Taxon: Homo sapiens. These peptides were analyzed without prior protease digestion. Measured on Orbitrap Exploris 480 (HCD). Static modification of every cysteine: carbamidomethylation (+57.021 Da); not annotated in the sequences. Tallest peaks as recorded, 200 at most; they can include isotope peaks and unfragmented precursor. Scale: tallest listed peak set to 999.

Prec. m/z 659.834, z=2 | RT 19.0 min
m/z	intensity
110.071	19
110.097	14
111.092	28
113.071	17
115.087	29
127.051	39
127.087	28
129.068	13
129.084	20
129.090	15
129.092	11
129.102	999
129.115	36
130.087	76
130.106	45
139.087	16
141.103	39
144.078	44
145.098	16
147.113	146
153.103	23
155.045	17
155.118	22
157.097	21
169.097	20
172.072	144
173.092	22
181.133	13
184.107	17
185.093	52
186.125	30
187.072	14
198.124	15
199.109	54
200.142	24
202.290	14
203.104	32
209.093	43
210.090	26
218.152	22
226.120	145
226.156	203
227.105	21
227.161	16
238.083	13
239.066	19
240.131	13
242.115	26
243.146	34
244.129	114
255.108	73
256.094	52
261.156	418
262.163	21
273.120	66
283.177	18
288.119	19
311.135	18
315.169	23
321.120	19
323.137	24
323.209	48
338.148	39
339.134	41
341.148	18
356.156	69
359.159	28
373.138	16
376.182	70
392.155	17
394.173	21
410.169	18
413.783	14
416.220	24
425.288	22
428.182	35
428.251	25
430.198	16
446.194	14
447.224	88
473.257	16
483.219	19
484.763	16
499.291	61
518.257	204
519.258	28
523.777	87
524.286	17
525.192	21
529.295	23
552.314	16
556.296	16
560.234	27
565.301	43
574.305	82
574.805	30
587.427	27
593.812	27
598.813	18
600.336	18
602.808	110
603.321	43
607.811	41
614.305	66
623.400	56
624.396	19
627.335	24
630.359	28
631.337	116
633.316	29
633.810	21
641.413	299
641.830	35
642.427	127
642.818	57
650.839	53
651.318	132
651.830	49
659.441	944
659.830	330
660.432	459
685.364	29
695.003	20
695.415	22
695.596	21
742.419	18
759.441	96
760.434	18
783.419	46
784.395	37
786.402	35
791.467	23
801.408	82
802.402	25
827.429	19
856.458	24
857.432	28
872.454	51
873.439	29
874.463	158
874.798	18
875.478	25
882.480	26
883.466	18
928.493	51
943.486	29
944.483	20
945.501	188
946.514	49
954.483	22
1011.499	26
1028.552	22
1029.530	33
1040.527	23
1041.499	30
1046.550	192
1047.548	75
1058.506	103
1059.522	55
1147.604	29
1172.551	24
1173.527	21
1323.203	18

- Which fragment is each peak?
  147.113  y1
261.156  y2
376.182  y3
447.224  y4
518.257  y5
631.337  y6
759.441  y7
874.463  y8
945.501  y9
473.257  y9++
1046.550  y10
523.777  y10++
1147.604  y11
574.305  y11++
602.808  y12++
172.072  b2
273.120  b3
560.234  b6
801.408  b8
872.454  b9
943.486  b10
1058.506  b11
1172.551  b12
129.102  y1-H2O
130.087  y1-NH3
243.146  y2-H2O
244.129  y2-NH3
359.159  y3-NH3
430.198  y4-NH3
614.305  y6-NH3
742.419  y7-NH3
856.458  y8-H2O
857.432  y8-NH3
1028.552  y10-H2O
1029.530  y10-NH3
565.301  y11-H2O++
593.812  y12-H2O++
155.045  b2-NH3
255.108  b3-H2O
256.094  b3-NH3
356.156  b4-H2O
428.182  b5-NH3
784.395  b8-NH3
1041.499  b11-NH3
144.078  a2
650.839  parent-H2O++
651.318  parent-NH3++
659.830  parent++
145.098  int(TA-CO)
173.092  int(TA)
185.093  int(TT-H2O)
187.072  int(AD)
203.104  int(TT)
288.119  int(TAD)
315.169  int(ADK)
428.251  int(ADKI)
130.106  y1-H2O isotope
519.258  y5 isotope
574.805  y11++ isotope
944.483  b10 isotope
1047.548  y10 isotope

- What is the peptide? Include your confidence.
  {"NGTTADKIAADNK": "99%"}